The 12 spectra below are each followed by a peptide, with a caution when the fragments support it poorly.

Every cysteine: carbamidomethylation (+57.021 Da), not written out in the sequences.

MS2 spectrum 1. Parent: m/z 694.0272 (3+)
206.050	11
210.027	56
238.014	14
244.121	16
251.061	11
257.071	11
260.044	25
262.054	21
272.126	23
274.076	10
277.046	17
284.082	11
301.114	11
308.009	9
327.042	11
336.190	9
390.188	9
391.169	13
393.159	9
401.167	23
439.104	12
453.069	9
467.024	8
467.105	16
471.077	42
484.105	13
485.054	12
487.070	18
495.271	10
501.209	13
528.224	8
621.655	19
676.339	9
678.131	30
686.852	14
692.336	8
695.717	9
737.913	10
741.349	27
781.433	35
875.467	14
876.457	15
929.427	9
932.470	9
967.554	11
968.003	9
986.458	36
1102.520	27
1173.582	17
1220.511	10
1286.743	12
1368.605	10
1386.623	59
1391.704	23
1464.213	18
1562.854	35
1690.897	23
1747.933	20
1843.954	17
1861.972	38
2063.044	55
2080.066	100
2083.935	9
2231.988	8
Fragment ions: 876.457 is y8 | 495.271 is y9++ | 1286.743 is y12 | 737.913 is y14++ | 781.433 is y15++ | 1690.897 is y16 | 1747.933 is y17 | 1861.972 is y18 | 1843.954 is y18-H2O | 501.209 is b5-H2O | 2080.066 is prec
Call: FANGESSTILAISGVDRTNK
Confidence in the match: 90%
Bonds covered: 8 of 19 | Organism: Saccharomyces cerevisiae

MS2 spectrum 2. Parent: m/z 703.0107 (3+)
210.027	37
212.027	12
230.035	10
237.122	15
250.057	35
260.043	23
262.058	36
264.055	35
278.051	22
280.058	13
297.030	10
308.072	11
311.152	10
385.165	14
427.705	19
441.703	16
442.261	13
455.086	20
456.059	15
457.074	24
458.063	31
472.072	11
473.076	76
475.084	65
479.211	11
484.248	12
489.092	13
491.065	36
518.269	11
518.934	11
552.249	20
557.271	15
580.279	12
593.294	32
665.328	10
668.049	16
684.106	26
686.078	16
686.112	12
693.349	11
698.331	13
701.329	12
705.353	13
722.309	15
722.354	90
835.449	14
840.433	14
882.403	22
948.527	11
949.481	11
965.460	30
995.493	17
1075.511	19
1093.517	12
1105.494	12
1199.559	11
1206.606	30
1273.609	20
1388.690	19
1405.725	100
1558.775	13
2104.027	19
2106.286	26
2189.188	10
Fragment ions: 552.249 is y5 | 665.328 is y6 | 722.354 is y7 | 835.449 is y8 | 949.481 is y9 | 385.165 is b6++ | 882.403 is b7 | 441.703 is b7++ | 995.493 is b8 | 693.349 is b11++ | 237.122 is a2
Call: YTTKDCILYNLGLGCTSK
Confidence in the match: 90%
Bonds covered: 8 of 17 | Organism: Saccharomyces cerevisiae

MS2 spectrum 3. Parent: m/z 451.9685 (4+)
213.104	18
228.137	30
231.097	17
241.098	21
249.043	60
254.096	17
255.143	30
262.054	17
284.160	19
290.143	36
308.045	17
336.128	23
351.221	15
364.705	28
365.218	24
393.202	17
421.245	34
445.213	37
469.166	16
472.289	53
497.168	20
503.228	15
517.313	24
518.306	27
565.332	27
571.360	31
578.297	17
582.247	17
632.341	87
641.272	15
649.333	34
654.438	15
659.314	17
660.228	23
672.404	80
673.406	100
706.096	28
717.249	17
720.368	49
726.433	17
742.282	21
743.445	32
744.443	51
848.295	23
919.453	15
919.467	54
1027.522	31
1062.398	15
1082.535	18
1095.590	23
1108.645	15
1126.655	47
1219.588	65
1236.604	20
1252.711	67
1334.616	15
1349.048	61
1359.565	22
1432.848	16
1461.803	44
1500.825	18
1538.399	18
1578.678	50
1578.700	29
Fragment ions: 290.143 is y2 | 517.313 is y4 | 632.341 is y5 | 919.467 is y8 | 1082.535 is y9 | 1219.588 is y10 | 1334.616 is y11 | 1578.678 is y13
Call: ILDEDHYGMVDVKDR
Confidence in the match: 99%
Bonds covered: 8 of 14 | Organism: Saccharomyces cerevisiae

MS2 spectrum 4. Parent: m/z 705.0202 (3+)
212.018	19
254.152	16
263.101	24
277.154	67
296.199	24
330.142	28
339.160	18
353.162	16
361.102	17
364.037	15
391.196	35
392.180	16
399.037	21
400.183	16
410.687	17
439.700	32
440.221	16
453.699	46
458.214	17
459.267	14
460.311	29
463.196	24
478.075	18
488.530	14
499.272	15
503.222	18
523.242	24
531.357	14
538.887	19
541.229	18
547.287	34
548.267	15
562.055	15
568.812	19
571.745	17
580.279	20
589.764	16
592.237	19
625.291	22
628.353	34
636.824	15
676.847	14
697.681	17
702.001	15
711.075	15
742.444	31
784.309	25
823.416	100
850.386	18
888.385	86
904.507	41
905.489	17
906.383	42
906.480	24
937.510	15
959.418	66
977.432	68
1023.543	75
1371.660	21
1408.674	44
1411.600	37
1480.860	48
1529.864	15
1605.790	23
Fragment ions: 823.416 is y7 | 1023.543 is y9 | 568.812 is y10++ | 330.142 is b3 | 592.237 is b5 | 906.383 is b8 | 977.432 is b9 | 888.385 is b8-H2O | 959.418 is b9-H2O
Call: NQSFDLNSAISIDEFATLK
Confidence in the match: 90%
Bonds covered: 6 of 18 | Organism: Saccharomyces cerevisiae

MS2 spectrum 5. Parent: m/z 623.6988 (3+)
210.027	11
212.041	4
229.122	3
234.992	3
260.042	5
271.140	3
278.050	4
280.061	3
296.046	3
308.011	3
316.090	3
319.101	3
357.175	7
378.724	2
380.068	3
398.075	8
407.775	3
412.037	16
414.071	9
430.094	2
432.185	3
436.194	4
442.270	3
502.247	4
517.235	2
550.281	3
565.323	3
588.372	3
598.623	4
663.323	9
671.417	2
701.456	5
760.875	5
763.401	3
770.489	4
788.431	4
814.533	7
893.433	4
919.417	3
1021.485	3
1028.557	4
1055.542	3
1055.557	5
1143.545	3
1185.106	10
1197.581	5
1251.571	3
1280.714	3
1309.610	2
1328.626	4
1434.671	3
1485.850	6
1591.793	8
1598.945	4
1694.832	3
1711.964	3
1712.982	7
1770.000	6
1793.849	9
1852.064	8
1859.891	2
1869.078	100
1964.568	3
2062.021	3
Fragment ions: 588.372 is y5 | 701.456 is y6 | 814.533 is y7 | 407.775 is y7++ | 1485.850 is y13 | 1598.945 is y14 | 1712.982 is y15 | 1770.000 is y16 | 271.140 is b3 | 1055.542 is b10 | 442.270 is y4-H2O | 1869.078 is prec
Call: VGNIAREESVILKELAK
Confidence in the match: 90%
Bonds covered: 7 of 16 | Organism: Saccharomyces cerevisiae

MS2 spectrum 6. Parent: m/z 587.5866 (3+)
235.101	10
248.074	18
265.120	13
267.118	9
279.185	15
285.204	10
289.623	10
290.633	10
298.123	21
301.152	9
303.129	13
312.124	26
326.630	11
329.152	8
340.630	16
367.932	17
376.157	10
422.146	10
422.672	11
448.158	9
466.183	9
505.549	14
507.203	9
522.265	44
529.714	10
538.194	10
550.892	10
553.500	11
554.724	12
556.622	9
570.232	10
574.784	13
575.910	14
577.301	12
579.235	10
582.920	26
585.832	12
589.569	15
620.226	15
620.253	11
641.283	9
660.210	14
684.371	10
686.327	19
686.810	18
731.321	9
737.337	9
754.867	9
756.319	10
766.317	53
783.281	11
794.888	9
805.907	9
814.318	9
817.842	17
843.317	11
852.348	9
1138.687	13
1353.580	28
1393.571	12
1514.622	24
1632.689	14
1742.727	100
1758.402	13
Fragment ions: 522.265 is y5 | 766.317 is y14++ | 1632.689 is y15 | 620.253 is b11++ | 1353.580 is y13-H2O | 1514.622 is y14-NH3 | 312.124 is b6-H2O++ | 340.630 is b7-H2O++ | 843.317 is b8-H2O | 529.714 is b10-H2O++
Call: QTCGGHGYSQYNGFGK
Confidence in the match: 60%

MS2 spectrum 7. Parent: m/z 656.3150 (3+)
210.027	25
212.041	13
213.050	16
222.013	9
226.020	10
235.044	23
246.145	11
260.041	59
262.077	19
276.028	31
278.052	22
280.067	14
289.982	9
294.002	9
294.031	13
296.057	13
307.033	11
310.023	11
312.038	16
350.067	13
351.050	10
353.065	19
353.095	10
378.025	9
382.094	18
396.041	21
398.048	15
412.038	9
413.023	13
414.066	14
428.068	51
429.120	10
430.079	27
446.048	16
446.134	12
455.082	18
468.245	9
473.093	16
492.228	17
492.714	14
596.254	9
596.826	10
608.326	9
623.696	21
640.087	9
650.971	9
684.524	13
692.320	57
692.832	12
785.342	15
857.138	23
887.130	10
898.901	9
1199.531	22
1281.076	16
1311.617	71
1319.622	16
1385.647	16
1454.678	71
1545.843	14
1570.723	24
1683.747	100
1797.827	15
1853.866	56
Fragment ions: 492.228 is y7++ | 1199.531 is y9 | 692.320 is y11++ | 1454.678 is y12 | 785.342 is y13++ | 1683.747 is y14 | 898.901 is y15++ | 1853.866 is y16
Call: LGLNDAAITDEFNM[Oxidation]DRR
Confidence in the match: 99%
Bonds covered: 8 of 16 | Organism: Saccharomyces cerevisiae

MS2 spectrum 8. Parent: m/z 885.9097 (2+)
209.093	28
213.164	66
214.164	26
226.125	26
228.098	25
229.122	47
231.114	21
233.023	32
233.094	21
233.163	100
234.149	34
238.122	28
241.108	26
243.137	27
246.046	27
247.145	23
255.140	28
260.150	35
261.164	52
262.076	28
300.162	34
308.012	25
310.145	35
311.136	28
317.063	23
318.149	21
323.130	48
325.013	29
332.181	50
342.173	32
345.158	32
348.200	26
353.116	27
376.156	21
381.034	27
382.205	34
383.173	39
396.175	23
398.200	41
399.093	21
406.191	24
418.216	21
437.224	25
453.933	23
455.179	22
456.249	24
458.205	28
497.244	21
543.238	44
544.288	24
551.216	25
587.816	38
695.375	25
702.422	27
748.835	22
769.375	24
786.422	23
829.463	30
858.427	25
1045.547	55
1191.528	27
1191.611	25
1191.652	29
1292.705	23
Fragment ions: 234.149 is y2 | 695.375 is y6 | 858.427 is y7 | 261.164 is b2 | 233.163 is a2
Call: FIEDYNMYLNSFSK
Confidence in the match: 90%
Bonds covered: 4 of 13 | Organism: Saccharomyces cerevisiae

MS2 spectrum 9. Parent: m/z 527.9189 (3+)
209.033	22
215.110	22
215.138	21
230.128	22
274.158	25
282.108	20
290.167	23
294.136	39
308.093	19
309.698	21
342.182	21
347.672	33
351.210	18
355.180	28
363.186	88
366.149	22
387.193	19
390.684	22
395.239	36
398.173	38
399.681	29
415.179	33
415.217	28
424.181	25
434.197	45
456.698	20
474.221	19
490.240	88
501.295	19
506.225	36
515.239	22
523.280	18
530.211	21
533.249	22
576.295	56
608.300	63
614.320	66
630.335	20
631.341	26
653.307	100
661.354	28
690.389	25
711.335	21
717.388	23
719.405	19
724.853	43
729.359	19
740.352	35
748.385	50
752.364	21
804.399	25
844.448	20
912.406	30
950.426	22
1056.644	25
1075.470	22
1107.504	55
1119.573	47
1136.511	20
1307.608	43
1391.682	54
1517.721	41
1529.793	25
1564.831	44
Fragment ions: 490.240 is y3 | 653.307 is y4 | 387.193 is b4 | 614.320 is b6 | 950.426 is y7-H2O | 711.335 is b7-NH3 | 912.406 is b9-NH3 | 1075.470 is b10-NH3
Call: KGSNLNNNSYWER
Confidence in the match: 90%
Bonds covered: 4 of 12 | Organism: Saccharomyces cerevisiae

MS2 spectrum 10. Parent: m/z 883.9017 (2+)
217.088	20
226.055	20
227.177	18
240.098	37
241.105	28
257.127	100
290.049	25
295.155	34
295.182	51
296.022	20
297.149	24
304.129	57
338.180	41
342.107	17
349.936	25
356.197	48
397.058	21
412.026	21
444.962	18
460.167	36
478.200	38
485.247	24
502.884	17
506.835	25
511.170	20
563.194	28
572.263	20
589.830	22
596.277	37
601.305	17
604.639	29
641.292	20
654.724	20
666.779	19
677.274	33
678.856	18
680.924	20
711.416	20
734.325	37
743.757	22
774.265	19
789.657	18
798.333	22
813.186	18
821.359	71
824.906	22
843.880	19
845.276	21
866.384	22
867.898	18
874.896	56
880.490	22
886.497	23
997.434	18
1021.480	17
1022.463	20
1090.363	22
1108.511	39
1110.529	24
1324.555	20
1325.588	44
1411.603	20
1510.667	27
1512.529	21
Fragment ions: 734.325 is y6 | 821.359 is y7 | 1021.480 is y9 | 1108.511 is y10 | 1324.555 is y12 | 1411.603 is y13 | 1510.667 is y14 | 257.127 is b2 | 356.197 is b3 | 240.098 is b2-NH3 | 338.180 is b3-H2O | 641.292 is b6-H2O | 874.896 is prec-H2O++
Call: QQVSSESSLSTSNPCR
Confidence in the match: 90%
Bonds covered: 7 of 15 | Organism: Saccharomyces cerevisiae

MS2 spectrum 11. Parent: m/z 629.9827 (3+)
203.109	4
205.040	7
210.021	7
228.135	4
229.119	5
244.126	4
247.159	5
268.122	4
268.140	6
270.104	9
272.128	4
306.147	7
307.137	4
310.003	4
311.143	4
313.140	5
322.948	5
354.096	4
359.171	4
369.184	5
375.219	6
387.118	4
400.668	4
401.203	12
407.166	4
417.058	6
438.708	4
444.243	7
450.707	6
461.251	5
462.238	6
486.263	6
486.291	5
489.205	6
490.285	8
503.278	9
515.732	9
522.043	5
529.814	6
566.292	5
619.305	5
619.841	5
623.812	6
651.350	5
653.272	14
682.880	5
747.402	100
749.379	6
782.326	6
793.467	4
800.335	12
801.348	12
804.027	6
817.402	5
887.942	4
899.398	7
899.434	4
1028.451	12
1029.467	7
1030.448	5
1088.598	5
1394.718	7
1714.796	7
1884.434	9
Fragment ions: 503.278 is y5 | 747.402 is y7 | 1088.598 is y10 | 749.379 is y13++ | 653.272 is b5 | 800.335 is b6 | 400.668 is b6++ | 899.398 is b7 | 1028.451 is b8 | 486.263 is y5-NH3 | 782.326 is b6-H2O | 359.171 is int PFGG
Call: M[Oxidation]RSDFFVEIPFGGIEK
Confidence in the match: 90%
Bonds covered: 7 of 15 | Organism: Saccharomyces cerevisiae

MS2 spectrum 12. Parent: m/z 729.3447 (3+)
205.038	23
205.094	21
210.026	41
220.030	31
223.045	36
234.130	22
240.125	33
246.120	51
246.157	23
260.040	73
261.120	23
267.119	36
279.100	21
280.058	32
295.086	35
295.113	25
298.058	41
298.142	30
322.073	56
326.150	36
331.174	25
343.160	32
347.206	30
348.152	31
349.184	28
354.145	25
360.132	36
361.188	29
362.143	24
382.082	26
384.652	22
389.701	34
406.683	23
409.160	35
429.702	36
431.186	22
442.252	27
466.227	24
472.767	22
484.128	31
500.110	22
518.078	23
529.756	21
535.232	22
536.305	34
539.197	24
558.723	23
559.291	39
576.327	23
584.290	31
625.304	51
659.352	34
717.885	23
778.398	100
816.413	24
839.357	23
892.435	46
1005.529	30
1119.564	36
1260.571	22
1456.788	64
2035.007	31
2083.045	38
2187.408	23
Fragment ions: 778.398 is y6 | 389.701 is y6++ | 892.435 is y7 | 1005.529 is y8 | 1119.564 is y9 | 295.113 is b2 | 409.160 is b3 | 539.197 is b4-NH3 | 267.119 is a2
Call: MYNFDPAVENINPEYLEK
Confidence in the match: 90%
Bonds covered: 6 of 17 | Organism: Saccharomyces cerevisiae

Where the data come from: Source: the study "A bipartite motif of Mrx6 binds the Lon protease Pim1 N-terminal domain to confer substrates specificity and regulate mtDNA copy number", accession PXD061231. The sample was taken from Saccharomyces cerevisiae. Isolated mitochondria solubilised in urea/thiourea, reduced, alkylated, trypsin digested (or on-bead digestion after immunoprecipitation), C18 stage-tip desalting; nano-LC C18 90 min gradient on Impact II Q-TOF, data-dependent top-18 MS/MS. The protease here was trypsin. Data were collected on impact II. Charge deconvolution was applied to those fragments whose charge was readable.